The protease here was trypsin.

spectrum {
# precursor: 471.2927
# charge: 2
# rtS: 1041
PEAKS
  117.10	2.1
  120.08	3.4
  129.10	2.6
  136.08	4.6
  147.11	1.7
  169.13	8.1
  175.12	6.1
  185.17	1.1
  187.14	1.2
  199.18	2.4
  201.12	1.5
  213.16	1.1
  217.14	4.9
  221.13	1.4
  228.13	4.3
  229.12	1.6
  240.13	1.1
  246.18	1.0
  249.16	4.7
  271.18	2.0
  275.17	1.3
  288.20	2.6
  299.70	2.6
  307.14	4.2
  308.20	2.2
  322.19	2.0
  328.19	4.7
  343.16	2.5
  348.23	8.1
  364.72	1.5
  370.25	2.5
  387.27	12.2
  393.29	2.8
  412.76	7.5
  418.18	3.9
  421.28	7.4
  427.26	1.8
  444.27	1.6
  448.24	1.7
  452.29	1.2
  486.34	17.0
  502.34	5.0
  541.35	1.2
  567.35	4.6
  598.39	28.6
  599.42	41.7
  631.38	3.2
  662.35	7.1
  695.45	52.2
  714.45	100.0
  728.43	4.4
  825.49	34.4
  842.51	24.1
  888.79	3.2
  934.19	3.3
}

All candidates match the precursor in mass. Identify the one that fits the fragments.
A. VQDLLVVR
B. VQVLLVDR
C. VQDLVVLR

The answer is VQDLVVLR, option C.

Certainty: confident
Fragment matches:
mz,ion
175.12,y1
288.20,y2
387.27,y3
486.34,y4
599.42,y5
714.45,y6
842.51,y7
228.13,b2
343.16,b3
271.18,y2-NH3
370.25,y3-NH3
825.49,y7-NH3
412.76,y7-H2O++
185.17,internal LV-CO
201.12,internal DL-CO
213.16,internal LV
229.12,internal DL
328.19,internal DLV
427.26,internal DLVV